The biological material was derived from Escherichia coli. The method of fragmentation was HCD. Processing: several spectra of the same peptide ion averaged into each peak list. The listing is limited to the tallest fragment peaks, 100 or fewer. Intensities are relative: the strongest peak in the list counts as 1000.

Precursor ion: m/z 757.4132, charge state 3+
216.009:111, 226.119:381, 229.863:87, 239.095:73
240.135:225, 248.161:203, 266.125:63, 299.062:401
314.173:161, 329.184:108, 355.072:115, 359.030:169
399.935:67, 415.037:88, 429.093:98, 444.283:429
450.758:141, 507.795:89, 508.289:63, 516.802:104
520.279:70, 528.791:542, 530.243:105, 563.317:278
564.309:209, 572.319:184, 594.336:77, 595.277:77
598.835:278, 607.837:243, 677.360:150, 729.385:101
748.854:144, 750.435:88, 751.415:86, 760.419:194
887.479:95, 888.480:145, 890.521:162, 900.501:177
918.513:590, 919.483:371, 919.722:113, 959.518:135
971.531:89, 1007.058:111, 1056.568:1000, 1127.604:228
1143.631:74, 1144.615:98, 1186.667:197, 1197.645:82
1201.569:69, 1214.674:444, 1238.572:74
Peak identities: 248.161 (y(2) +TK); 444.283 (y(4) +PV); 760.419 (y(7) +NTT); 888.480 (y(8) +Q); 959.518 (y(9) +A); 1056.568 (y(10) +P); 528.791 (y(10)^2+); 1127.604 (y(11) +A); 564.309 (y(11)^2+); 971.531 (y(19)^2+); 1007.058 (y(20)^2+ +A); 329.184 (b(3) +EKA); 750.435 (b(7)); 918.513 (b(9) +PA); 508.289 (b(10)^2+ +P); 1143.631 (b(11) +Q); 572.319 (b(11)^2+); 1214.674 (b(12) +A); 607.837 (b(12)^2+); 520.279 (y(10)-17^2+); 240.135 (b(2)-18); 900.501 (b(9)-18); 450.758 (b(9)-18^2+); 563.317 (b(11)-18^2+); 1197.645 (b(12)-17); 598.835 (b(12)-18^2+); 890.521 (a(9)); 1186.667 (a(12)); 751.415 (prec-18^3+); 226.119 (internal PQ)
Ranked matches:
#1 EKAPRPAPAPQAPAQNTTPVTK	confident
Modifications: none
Molecular formula: C99H164N30O31
Matched intensity: 70%
Order not fixed by the main ion series: E1-K2, P4-A7, P8-A9, N16-T18, P19-V20, T21-K22